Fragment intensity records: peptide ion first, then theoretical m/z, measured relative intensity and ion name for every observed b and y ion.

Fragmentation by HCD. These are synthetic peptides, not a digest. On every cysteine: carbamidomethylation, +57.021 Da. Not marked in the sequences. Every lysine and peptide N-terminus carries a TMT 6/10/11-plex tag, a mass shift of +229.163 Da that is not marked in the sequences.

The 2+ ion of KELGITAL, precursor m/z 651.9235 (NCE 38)
  443.792 100 (b4++)
  550.858 92 (b6++)
  500.334 74 (b5++)
  586.376 33 (b7++)
  886.576 12 (b4)
  203.139 11 (y2)
  132.102 8 (y1)
  999.660 6 (b5)
  716.471 5 (b2)
  304.187 4 (y3)
  587.376 4 (y6)
  829.555 4 (b3)
  1100.708 2 (b6)

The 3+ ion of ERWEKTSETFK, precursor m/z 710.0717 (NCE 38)
  376.276 100 (y1)
  752.912 63 (b8++)
  624.392 58 (y3)
  807.451 51 (y9++)
  830.436 48 (b4)
  649.890 45 (y7++)
  941.514 36 (y6)
  876.970 33 (b10++)
  523.344 30 (y2)
  840.466 30 (y5)
  359.213 25 (b1)
  515.314 25 (b2)
  803.435 24 (b9++)
  701.393 18 (b3)
  644.874 15 (b6++)
  885.501 15 (y10++)
  594.351 13 (b5++)

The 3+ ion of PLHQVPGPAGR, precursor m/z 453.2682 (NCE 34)
  353.216 100 (b4++)
  554.305 99 (y6)
  577.366 41 (b3)
  440.307 24 (b2)
  277.656 19 (y6++)
  289.187 17 (b3++)
  457.252 16 (y5)
  400.230 9 (y4)
  402.750 8 (b5++)
  705.424 8 (b4)
  653.373 6 (y7)
  175.119 5 (y1)
  200.619 4 (y4++)
  804.493 3 (b5)
  781.432 2 (y8)

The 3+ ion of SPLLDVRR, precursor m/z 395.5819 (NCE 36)
  215.648 100 (y3++)
  317.202 33 (b1)
  175.119 28 (y1)
  527.339 18 (b3)
  755.450 17 (b5)
  434.772 10 (y7++)
  640.423 4 (b4)
  414.255 3 (b2)
  430.288 3 (y3)
  545.315 3 (y4)
  166.114 2 (y2++)
  273.161 2 (y4++)
  658.399 2 (y5)
  331.220 1 (y2)
  505.813 1 (b7++)

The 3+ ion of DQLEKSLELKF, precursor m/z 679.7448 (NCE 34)
  345.197 100 (b1)
  701.403 57 (b8++)
  473.256 43 (b2)
  523.344 43 (y2)
  636.428 43 (y3)
  661.926 43 (y7++)
  536.824 29 (b5++)
  580.340 29 (b6++)
  636.882 29 (b7++)
  715.382 29 (b4)
  765.471 29 (y4)
  847.019 29 (y10++)
  586.340 14 (b3)
  757.945 14 (b9++)
  965.587 14 (y6)

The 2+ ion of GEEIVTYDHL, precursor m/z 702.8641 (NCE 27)
  637.317 100 (b9++)
  269.161 74 (y2)
  1136.567 73 (b8)
  757.429 35 (b5)
  384.188 27 (y3)
  858.477 22 (b6)
  658.361 21 (b4)
  648.299 13 (y5)
  1021.540 11 (b7)
  545.277 10 (b3)
  547.251 10 (y4)
  747.367 5 (y6)
  416.234 4 (b2)
  860.451 4 (y7)
  287.192 2 (b1)

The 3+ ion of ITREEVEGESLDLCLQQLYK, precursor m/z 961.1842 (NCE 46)
  376.276 100 (y1)
  794.407 88 (b12++)
  539.339 81 (y2)
  636.835 48 (b9++)
  652.423 37 (y3)
  343.254 31 (b1)
  680.351 30 (b10++)
  429.748 26 (b5++)
  543.803 22 (b7++)
  858.488 18 (b5)
  572.314 16 (b8++)
  1587.806 15 (b12)
  780.482 13 (y4)
  1086.599 13 (b7)
  444.302 11 (b2)
  1272.663 10 (b9)
  300.705 8 (b3++)
  365.226 7 (b4++)
  600.403 7 (b3)
  736.893 7 (b11++)
  1359.695 7 (b10)
  908.540 6 (y5)
  1143.621 6 (b8)
  479.282 5 (b6++)
  729.446 5 (b4)
  957.557 5 (b6)
  850.949 4 (b13++)
  1115.565 3 (b17++)
  1021.624 2 (y6)